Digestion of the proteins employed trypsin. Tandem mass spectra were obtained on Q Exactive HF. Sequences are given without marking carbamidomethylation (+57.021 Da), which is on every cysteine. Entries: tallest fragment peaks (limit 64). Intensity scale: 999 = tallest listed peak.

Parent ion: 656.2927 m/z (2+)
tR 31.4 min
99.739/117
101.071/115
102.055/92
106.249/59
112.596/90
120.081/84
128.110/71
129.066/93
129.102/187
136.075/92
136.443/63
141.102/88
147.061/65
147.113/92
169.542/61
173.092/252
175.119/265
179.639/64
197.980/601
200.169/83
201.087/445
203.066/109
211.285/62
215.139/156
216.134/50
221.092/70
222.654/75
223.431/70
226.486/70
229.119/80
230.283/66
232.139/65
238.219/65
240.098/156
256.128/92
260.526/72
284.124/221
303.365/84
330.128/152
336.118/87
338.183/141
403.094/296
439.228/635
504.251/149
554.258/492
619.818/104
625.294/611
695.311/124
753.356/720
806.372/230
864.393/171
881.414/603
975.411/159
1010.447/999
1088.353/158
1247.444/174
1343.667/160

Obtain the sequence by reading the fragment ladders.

Given a precursor m/z of 656.2927 and a charge of 2+, the neutral mass equals 1310.571 Da.

y series, read from the C-terminus, starting from water plus a proton (19.018):
y1 175.119: +156.101 = R
y2 338.183: +163.064 = Y
y3 439.228: +101.045 = T
y4 554.258: +115.030 = D
y5 625.294: +71.036 = A
y6 753.356: +128.062 = Q
y7 881.414: +128.058 = Q
y8 1010.447: +129.033 = E
Gap from the last y ion to MH+: 301.13 = an unread stretch

The steps fix [gap 301.13]EQQADTYR, where a mass stands for residues that they leave open.

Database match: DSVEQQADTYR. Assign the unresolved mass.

- DSV: calculated 301.127, observed 301.13
Its calculated mass is 1310.574 Da, and the precursor gives 1310.571.

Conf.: almost certain
Matched peaks: 1010.447 y8+ | 753.356 y6+ | 439.228 y3+ | 625.294 y5+ | 881.414 y7+ | 554.258 y4+ | 175.119 y1+ | 284.124 b3-H2O+ | 864.393 y7-NH3+ | 338.183 y2+ | 101.071 immonium Q | 203.066 b2+ | 102.055 immonium E | 136.075 immonium Y | 229.119 internal VE